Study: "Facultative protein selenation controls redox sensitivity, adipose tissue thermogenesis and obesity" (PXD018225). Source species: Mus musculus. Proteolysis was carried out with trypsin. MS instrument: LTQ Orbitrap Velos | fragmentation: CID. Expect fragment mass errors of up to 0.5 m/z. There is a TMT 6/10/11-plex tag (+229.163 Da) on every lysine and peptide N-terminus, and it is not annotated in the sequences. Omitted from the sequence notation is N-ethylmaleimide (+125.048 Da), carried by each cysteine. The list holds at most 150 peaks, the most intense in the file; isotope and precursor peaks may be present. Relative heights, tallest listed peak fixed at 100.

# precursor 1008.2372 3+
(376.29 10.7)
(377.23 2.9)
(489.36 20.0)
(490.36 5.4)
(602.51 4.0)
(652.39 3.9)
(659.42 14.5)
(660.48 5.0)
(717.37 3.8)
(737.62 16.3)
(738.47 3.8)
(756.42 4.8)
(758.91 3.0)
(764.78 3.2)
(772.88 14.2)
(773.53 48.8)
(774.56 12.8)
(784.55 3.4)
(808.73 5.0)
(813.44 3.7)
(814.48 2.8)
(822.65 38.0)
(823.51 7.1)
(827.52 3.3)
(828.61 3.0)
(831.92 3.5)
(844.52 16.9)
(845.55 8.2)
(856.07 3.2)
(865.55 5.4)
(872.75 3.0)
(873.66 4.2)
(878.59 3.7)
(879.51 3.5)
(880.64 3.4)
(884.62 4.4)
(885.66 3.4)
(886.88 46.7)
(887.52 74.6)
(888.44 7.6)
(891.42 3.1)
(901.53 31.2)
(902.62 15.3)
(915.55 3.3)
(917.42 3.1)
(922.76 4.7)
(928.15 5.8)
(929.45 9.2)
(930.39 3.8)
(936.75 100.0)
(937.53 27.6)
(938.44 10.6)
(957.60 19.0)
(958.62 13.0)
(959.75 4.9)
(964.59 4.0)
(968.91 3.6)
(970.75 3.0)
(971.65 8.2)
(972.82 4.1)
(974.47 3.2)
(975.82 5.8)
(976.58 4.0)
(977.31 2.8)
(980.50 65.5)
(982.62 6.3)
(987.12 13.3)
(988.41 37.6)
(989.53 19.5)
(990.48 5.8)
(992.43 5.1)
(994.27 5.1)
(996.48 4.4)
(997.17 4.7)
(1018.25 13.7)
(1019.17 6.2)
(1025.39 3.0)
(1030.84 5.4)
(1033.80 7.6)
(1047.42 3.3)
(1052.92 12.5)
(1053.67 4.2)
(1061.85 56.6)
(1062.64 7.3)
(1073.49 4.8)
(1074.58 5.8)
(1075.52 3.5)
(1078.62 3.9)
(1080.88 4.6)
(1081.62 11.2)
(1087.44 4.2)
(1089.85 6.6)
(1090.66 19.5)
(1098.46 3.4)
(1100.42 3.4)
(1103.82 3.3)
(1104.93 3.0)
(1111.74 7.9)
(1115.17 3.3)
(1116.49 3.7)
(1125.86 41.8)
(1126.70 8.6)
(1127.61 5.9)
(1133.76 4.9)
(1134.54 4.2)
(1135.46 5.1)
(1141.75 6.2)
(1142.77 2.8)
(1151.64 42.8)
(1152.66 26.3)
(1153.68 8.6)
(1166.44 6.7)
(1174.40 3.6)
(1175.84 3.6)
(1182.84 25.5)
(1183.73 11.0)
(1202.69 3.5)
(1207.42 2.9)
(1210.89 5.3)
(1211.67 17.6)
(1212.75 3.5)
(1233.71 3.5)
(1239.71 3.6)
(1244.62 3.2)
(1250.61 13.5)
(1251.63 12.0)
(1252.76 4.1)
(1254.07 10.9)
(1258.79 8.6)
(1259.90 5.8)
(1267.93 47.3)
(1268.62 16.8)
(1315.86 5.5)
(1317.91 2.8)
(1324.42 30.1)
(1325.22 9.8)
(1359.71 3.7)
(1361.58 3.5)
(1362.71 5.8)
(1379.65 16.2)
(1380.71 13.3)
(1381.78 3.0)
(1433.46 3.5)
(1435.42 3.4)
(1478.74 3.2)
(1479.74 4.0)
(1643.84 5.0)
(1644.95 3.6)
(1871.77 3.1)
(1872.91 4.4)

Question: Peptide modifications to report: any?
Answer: Negative.

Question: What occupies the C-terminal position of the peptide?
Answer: Lysine, K.

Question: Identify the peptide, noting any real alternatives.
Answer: RIITMLPSSMNAVEVYSGANGILK - 0.99

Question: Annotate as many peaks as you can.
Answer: y1 = 376.29, y1 isotope = 377.23, y2 = 489.36, y2 isotope = 490.36, y3 = 602.51, y4 = 659.42, y4 isotope = 660.48, b11(2+) = 737.62, y5-NH3 = 756.42, b12(2+) = 772.88, y5 = 773.53, y5 isotope = 774.56, b13(2+) = 822.65, y6 or b5 = 844.52, b14(2+) = 886.88, y7 = 901.53, y7 isotope = 902.62, b15(2+) = 936.75, b6 = 957.60, b6 isotope = 958.62, y8-NH3 = 971.65, y8-NH3 isotope = 972.82, y8 = 988.41, y8 isotope = 989.53, b16(2+) = 1018.25, b17(2+) = 1061.85, b19(2+) = 1125.86, b8 = 1141.75, b8 isotope = 1142.77, y9 = 1151.64, y9 isotope = 1152.66, b20(2+) = 1182.84, y10-NH3 = 1233.71, y10 = 1250.61, y10 isotope = 1251.63, b22-H2O(2+) = 1258.79, b22(2+) = 1267.93, b23(2+) = 1324.42, b10 = 1359.71, y11-NH3 = 1362.71, y11 = 1379.65, y11 isotope = 1380.71, y12 = 1478.74, b13 = 1643.84, b13 isotope = 1644.95

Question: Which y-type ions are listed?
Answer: y1, y2, y3, y4, y5, y7, y8, y9, y10, y11 and y12.

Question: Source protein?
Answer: 3-hydroxyisobutyrate dehydrogenase, mitochondrial (Hibadh, Q99L13), residues 97 to 120.

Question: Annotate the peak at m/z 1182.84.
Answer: The peak at m/z 1182.84 is b20(2+): the first 20 residues (RIITMLPSSMNAVEVYSGAN), charge 2+.